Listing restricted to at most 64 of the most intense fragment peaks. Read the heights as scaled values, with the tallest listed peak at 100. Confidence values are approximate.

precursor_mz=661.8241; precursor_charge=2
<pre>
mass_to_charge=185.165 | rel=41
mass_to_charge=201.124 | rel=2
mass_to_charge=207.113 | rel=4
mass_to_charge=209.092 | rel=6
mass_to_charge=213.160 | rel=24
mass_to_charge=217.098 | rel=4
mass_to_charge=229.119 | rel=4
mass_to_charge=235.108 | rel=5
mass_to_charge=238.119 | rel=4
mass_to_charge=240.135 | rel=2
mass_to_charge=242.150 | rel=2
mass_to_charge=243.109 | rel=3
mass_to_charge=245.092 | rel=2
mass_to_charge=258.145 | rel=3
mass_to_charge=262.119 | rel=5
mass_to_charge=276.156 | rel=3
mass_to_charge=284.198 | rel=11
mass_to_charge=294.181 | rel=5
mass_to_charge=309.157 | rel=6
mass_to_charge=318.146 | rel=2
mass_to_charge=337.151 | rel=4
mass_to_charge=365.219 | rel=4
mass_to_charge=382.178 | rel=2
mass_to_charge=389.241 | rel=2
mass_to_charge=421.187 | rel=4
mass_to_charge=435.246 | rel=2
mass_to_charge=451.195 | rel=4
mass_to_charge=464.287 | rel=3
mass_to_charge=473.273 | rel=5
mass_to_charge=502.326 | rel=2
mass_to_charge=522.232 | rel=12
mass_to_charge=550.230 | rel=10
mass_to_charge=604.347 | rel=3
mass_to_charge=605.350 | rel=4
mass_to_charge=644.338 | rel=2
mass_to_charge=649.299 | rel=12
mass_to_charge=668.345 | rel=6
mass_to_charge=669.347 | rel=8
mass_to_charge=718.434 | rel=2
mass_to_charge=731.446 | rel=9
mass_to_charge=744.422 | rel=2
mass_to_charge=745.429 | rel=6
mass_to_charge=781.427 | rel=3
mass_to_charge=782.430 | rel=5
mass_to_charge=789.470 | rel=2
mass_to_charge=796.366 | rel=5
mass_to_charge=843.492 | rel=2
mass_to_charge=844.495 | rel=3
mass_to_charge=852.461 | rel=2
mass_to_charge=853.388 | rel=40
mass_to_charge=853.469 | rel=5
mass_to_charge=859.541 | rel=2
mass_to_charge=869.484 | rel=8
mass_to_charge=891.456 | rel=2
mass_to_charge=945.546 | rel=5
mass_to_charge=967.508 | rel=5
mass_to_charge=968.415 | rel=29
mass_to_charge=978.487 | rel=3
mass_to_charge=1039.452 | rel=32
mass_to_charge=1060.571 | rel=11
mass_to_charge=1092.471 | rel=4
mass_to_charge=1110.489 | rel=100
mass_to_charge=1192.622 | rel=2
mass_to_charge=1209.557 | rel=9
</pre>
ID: IVAADGFVEMDR (99%)
Modified residues: none
Molecular formula: C57H91N15O19S
Precursor error: +0.0 ppm
Cleavages seen: 9 of 11
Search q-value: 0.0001
Order taken from the database: M10-R12
Peak labels: y10 1110.489, a2 185.165, y7 853.388, y9 1039.452, y8 968.415, b2 213.160, y5 649.299, b3 284.198, y4 550.230, y11 1209.557, y6 796.366, internal-VE 229.119, y10-H2O 1092.471, y3 421.187, internal-VE-CO 201.124, internal-VAA 242.150

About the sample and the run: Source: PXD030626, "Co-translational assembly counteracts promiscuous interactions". Organism: Saccharomyces cerevisiae. Recorded for this sample: material: affinity pull-down eluate. Proteins were digested with trypsin. Mass spectrometer used: Orbitrap Fusion Lumos. Fragment peaks have been charge-reduced to 1+ wherever their charge could be determined.